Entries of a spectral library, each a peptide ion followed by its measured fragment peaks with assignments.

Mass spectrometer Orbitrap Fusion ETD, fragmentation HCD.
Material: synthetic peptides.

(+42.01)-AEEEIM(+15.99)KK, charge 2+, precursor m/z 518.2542
102.054 27 E immonium
112.050 7
114.054 23 b1
129.102 54 y1-H2O
130.085 17 y1-NH3
136.075 23
147.113 29 y1
173.128 6
175.118 24
178.207 7
178.222 9
201.124 29
207.112 8
229.117 8
241.081 10 EE-H2O internal
243.097 20 b2
259.090 18 EE internal
275.206 16 y2
372.140 9 b3
388.202 17 y6-H2O²⁺
388.697 9 y6-NH3²⁺
397.208 6 y6²⁺
420.725 9
443.719 18
452.724 57 y7-H2O²⁺
461.730 45 y7²⁺
477.249 21
485.772 9
486.258 100 prec-CH4SO²⁺
501.186 8 b4
508.733 31
509.254 57 prec-H2O²⁺
509.748 31
535.326 18 y4
606.288 19
664.371 29 y5
793.406 32 y6
806.401 23
807.417 19
922.454 17 y7
Conf.: probable

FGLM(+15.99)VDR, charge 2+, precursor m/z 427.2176
110.071 2
120.081 100 F immonium
129.102 12
143.118 6 GL-CO internal
147.112 6
171.113 3 GL internal
173.128 3
175.119 19 y1
177.102 10 a2
178.215 2
180.102 4
189.127 10
199.180 4
201.100 3
201.123 6
205.097 18 b2
205.122 9
217.133 5
244.165 3
268.628 3 y4²⁺
290.147 7 y2
293.172 7 y5-CH4SO²⁺
318.182 7 b3
321.683 4
325.171 12 y5²⁺
381.219 4
389.214 24 y3
395.216 5 prec-CH4SO²⁺
441.250 2
442.278 5
472.251 27 y4-CH4SO
502.265 7
536.250 36 y4
585.334 16 y5-CH4SO
642.357 46 y6-CH4SO
649.331 13 y5
654.433 2
706.356 43 y6
738.389 3
741.466 6
Conf.: secure

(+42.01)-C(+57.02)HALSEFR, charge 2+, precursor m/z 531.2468
110.071 57 H immonium
129.102 56
130.086 13
147.113 32
159.092 25
170.060 14
175.119 25 y1
200.139 33
203.048 15 b1
209.104 17 HA internal
228.134 13
234.145 18
248.070 15
249.098 12
258.109 11
303.178 14
322.189 38 y2
333.192 31
340.108 46 b2
341.219 16
342.222 23
348.677 76
357.249 28
358.252 57
411.144 34 b3
430.225 100 y7²⁺
476.737 13
494.736 21
503.251 44
513.318 60
522.223 14
538.262 33 y4
568.322 11
631.287 30
651.345 62 y5
722.387 81 y6
779.464 24
814.420 17
835.536 23
859.440 33 y7
Conf.: probable